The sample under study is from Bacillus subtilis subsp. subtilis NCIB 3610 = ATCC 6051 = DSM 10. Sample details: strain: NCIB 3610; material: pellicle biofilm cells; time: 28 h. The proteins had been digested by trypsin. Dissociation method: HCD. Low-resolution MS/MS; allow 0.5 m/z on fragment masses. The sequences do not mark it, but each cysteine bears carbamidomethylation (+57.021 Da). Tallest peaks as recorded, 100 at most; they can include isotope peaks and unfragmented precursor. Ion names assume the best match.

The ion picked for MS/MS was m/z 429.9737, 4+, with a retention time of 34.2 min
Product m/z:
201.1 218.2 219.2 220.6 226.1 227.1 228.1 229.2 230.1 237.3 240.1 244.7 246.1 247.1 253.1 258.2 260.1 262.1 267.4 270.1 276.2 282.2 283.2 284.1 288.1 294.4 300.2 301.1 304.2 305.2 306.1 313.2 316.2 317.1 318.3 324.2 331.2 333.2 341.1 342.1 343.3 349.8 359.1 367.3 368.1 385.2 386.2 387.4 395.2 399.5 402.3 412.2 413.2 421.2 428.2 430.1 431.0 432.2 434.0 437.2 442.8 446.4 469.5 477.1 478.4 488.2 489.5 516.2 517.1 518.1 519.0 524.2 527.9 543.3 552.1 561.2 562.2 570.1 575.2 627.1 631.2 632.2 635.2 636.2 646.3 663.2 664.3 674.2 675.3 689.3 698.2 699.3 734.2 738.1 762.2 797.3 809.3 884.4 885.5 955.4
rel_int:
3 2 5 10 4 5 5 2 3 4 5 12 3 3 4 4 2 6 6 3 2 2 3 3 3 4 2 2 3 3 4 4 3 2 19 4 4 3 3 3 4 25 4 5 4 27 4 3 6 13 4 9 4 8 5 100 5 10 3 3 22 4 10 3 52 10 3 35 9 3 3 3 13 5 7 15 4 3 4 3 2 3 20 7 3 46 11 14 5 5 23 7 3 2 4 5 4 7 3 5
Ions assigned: {"262.1": "y2 +DK", "432.2": "y4 +GL", "561.2": "y5 +E", "698.2": "y6 +H", "349.8": "y6++", "797.3": "y7 +V", "399.5": "y7++", "884.4": "y8 +S", "442.8": "y8++", "955.4": "y9 +A", "478.4": "y9++", "527.9": "y10++ +V", "270.1": "b2 +IR", "385.2": "b3 +D", "516.2": "b4 +M", "663.2": "b5 +F", "253.1": "b2-NH3", "646.3": "b5-NH3", "488.2": "a4", "386.2": "b3 isotope", "517.1": "b4 isotope", "562.2": "y5 isotope", "664.3": "b5 isotope", "699.3": "y6 isotope", "885.5": "y8 isotope"}
Best hit: IRDMFVASVHEGLDK
ID confidence: 99%
Also possible: none found
Modified residues: none | Chemical formula: C75H121N21O23S | Monoisotopic mass: 1715.8665 Da | Precursor error: -0.5 ppm | Intensity explained: 45% | Bonds covered: 11 of 14 | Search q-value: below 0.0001 | From protein: Protein LiaH (liaH, O32201) | Organism: Bacillus subtilis | Neutral mass: 1715.866 Da | Stretches of unproven order: I1-R2, G12-L13, D14-K15